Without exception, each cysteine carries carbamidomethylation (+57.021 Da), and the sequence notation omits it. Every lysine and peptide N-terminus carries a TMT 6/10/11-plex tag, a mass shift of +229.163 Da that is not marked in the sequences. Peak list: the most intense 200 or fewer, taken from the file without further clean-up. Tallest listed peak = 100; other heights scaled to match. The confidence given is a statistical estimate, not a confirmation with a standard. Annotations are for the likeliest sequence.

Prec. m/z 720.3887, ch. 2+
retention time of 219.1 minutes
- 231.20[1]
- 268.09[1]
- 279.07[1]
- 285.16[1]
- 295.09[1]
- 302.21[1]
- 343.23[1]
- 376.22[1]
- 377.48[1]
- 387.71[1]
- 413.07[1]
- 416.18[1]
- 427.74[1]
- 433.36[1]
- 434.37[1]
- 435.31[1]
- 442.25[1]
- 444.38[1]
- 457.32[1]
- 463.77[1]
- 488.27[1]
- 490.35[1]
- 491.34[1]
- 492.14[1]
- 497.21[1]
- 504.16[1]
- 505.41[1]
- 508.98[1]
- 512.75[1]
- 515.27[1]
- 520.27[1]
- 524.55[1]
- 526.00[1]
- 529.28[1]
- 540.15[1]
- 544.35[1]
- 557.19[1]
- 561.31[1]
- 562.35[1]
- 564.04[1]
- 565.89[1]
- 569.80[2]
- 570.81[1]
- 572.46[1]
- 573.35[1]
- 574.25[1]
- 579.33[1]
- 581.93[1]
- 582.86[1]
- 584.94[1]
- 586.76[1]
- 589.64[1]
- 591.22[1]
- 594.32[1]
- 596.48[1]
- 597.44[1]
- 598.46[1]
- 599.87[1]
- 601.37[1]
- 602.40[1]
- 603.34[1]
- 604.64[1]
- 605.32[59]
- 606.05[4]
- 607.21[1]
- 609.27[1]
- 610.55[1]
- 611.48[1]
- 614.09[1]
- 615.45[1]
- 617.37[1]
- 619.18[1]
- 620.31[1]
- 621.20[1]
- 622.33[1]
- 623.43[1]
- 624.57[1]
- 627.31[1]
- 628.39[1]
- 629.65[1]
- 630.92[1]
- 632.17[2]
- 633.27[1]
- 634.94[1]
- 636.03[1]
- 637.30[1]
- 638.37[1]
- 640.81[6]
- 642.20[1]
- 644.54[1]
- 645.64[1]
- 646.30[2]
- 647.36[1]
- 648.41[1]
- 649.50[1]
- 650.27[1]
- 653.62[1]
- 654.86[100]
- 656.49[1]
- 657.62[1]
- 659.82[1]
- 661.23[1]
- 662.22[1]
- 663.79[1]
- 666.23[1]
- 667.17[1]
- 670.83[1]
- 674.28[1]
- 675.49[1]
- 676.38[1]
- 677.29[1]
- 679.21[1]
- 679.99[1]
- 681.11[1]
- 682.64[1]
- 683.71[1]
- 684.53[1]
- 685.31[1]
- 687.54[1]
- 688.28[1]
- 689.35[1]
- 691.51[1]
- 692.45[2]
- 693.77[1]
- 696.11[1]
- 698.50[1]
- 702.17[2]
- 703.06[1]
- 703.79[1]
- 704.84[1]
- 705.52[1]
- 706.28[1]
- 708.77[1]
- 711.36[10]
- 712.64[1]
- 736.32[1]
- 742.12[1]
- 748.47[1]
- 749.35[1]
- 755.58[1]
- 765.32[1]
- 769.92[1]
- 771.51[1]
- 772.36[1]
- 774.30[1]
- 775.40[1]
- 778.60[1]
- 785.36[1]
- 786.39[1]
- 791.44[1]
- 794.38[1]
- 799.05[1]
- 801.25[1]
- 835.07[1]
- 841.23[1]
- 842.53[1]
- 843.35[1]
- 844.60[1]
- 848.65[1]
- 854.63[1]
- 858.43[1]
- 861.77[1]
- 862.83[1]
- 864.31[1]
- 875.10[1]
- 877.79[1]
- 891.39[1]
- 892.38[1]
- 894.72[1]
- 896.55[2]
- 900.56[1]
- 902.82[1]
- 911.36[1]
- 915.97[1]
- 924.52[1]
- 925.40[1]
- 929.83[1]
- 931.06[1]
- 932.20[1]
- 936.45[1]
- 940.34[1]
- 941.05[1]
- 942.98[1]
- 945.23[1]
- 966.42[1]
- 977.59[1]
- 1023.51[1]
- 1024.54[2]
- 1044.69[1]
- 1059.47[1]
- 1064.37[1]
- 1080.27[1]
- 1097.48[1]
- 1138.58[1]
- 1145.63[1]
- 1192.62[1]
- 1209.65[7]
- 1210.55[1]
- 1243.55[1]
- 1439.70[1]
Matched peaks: b4 (692.45); parent-H2O++ (711.36); b7 (1024.54); b9 (1209.65); b9 isotope (1210.55)
Best match: LGEYGFQNAVL - 0.90
Molecular formula: C64[13C]4H103N14[15N]O19 | Calculated mass: 1438.7659 Da | Mass error: -2.1 ppm | Matched intensity: 9% | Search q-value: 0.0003 | Source protein: Albumin (Alb, P02770) | Organism: Rattus norvegicus | Precursor neutral mass: 1438.763 Da

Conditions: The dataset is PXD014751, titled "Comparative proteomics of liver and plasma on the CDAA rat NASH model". The material is from Rattus norvegicus. Sample conditions: strain: Han Wistar (RjHan:WI); time: 12 weeks on diet; diet: CDAA and CSAA animals mixed in one TMT plex. Enzyme used for proteolysis: trypsin. The spectra come from Orbitrap Fusion Lumos, and fragmentation was by CID. Expect fragment mass errors of up to 0.5 m/z.